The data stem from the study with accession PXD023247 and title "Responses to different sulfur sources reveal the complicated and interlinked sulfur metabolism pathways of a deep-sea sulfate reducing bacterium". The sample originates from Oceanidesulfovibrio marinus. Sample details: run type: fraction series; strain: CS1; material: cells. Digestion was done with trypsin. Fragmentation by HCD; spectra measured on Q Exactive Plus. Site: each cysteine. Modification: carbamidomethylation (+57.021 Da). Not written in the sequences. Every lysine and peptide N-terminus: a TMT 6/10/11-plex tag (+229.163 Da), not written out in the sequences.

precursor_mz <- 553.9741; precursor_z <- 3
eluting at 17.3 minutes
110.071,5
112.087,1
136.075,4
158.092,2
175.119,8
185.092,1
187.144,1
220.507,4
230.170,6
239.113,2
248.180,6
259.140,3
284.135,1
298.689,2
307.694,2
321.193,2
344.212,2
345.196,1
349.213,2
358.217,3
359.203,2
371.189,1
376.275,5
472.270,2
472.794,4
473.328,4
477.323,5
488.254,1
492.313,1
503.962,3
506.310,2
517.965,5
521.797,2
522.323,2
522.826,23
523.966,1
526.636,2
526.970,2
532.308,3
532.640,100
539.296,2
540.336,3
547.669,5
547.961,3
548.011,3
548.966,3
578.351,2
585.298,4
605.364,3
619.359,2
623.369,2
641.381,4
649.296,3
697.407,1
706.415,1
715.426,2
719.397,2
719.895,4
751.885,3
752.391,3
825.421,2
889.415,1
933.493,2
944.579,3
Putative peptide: GGPVTITRPEM(ox)TR, probable
PTMs: oxidation on M11
Elemental formula: C67[13C]4H123N20[15N]O22S
Explained intensity: 50%
Bond coverage: 6 of 12
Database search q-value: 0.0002
Order not shown by the fragments: G1-G2, P3-V4, I6-R8, P9-E10, M11-T12
Matched peaks: immonium R-NH3 (112.087) | y(1)-NH3 (158.092) | y(1) (175.119) | intact tag (230.170) | y(2)-NH3 (259.140) | b(2) (344.212) | y(3)-CH4SO (359.203) | b(8)^2 (506.310) | b(4)-H2O (522.323) | precursor-CH4SO^3 (532.640) | b(4) (540.336) | y(5)-CH4SO (585.298) | b(10)^2 (619.359) | b(5)-H2O (623.369) | b(5) (641.381) | y(5) (649.296) | y(7)-NH3 (889.415)